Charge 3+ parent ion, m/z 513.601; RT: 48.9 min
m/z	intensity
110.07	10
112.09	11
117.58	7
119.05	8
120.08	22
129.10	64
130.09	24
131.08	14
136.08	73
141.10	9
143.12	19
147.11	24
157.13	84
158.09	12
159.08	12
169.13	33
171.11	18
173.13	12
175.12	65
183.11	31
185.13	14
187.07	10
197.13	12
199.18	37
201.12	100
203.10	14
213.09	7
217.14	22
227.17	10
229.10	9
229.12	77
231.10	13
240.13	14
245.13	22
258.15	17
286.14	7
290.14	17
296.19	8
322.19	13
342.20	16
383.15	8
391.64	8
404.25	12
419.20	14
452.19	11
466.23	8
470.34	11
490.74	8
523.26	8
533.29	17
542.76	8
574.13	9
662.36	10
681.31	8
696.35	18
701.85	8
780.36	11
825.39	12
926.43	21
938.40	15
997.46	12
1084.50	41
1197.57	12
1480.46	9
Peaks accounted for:
  201.12 a2
  229.12 b2
  136.08 immonium Y
  129.10 y1-H2O
  1084.50 y9
  130.09 y1-NH3
  147.11 y1
  926.43 y7
  696.35 y5
  258.15 y2-H2O
  533.29 y4
  342.20 b3
  1197.57 y10
  997.46 y8
  825.39 y6
  404.25 y3
  490.74 y8-NH3 2+
  542.76 y9 2+
Best match: IDIISATEYEKEK
Posterior probability: 0.99
Monoisotopic mass: 1537.7876 Da | Intensity explained: 43% | Backbone bonds with an ion: 10 of 12 | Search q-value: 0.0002 | Observed mass: 1537.781 Da

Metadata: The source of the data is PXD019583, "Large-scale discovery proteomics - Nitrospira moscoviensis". The biological source of the sample is Nitrospira moscoviensis. Conditions of this sample: run type: fraction series; strain: M-1; genome: NZ_CP011801.1; material: cells; medium: NOB mineral salts medium with nitrite; setting: membrane bioreactor, steady state; extract: soluble protein fraction, high pH reversed-phase fractionated; fraction: high pH fraction 3. The digestion used trypsin. The spectra were recorded on Q Exactive.